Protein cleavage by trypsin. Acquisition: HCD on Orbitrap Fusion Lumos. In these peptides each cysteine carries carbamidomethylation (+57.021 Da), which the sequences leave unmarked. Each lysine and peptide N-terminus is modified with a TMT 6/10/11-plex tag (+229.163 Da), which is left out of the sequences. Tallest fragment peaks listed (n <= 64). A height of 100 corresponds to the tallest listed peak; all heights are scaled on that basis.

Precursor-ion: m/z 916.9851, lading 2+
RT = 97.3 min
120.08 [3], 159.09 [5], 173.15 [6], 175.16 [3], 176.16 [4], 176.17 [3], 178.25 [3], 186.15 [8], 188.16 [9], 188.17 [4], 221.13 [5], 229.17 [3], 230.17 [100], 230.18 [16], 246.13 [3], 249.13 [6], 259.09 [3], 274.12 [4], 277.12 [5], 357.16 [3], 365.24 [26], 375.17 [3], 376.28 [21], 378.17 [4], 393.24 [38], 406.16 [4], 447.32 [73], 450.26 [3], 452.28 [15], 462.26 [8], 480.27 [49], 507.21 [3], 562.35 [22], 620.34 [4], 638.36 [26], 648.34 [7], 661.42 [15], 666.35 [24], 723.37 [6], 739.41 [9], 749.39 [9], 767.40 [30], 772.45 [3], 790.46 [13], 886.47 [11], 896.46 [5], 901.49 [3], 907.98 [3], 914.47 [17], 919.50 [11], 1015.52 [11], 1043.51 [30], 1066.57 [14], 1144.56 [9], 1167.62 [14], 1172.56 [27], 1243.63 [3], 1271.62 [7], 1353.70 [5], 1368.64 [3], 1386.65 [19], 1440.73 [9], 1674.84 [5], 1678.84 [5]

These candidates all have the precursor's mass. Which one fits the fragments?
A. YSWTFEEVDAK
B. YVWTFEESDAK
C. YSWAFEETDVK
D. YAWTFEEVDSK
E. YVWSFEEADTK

Answer: A

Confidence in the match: 99%
Identified fragments:
  120.08 F immonium
  159.09 W immonium
  221.13 int TF-CO
  230.17 tag ion
  246.13 int SW-CO
  249.13 int TF
  259.09 int EE
  274.12 int SW
  277.12 int FE
  357.16 int SWT-H2O
  365.24 a1
  375.17 int SWT
  376.28 y1
  378.17 int TFE
  393.24 b1
  406.16 int FEE
  447.32 y2
  452.28 a2
  462.26 b2-H2O
  480.27 b2
  507.21 int TFEE
  562.35 y3
  638.36 a3
  648.34 b3-H2O
  661.42 y4
  666.35 b3
  739.41 a4
  749.39 b4-H2O
  767.40 b4
  772.45 y5-H2O
  790.46 y5
  886.47 a5
  896.46 b5-H2O
  901.49 y6-H2O
  907.98 p-H2O^2+
  914.47 b5
  919.50 y6
  1015.52 a6
  1043.51 b6
  1066.57 y7
  1144.56 a7
  1167.62 y8
  1172.56 b7
  1243.63 a8
  1271.62 b8
  1353.70 y9
  1368.64 b9-H2O
  1386.65 b9
  1440.73 y10